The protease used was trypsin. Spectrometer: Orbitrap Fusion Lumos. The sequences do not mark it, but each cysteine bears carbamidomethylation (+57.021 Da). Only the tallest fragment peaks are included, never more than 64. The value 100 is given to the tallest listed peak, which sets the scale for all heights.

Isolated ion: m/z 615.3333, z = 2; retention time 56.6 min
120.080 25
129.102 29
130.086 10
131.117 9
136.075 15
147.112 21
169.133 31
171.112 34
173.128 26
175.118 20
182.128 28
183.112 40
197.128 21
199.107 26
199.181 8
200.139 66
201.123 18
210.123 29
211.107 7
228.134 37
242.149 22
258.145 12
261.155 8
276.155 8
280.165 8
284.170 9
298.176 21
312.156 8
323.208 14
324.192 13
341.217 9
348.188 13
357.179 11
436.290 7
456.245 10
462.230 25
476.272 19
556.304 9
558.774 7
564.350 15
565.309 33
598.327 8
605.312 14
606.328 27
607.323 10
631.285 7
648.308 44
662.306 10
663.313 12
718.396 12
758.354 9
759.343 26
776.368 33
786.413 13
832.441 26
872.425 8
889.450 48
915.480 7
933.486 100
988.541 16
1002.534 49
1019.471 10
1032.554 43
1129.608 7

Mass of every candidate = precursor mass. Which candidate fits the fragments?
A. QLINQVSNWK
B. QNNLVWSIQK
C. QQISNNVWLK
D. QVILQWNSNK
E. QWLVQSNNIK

D fits best. Count of matched b and y ions: 2 for A, 1 for B, 1 for C, 10 for D and 1 for E.

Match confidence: near certain
Fragment matches:
ion	m/z
y1-H2O	129.102
y1-NH3	130.086
y1	147.112
a2	200.139
b2-H2O	210.123
b2-NH3	211.107
b2	228.134
y2	261.155
b3-H2O	323.208
b3-NH3	324.192
b3	341.217
y3	348.188
b4-H2O	436.290
y4	462.230
b5-H2O	564.350
precursor-H2O²⁺	606.328
y5-NH3	631.285
y5	648.308
y6-H2O	758.354
y6-NH3	759.343
y6	776.368
y7-NH3	872.425
y7	889.450
y8	1002.534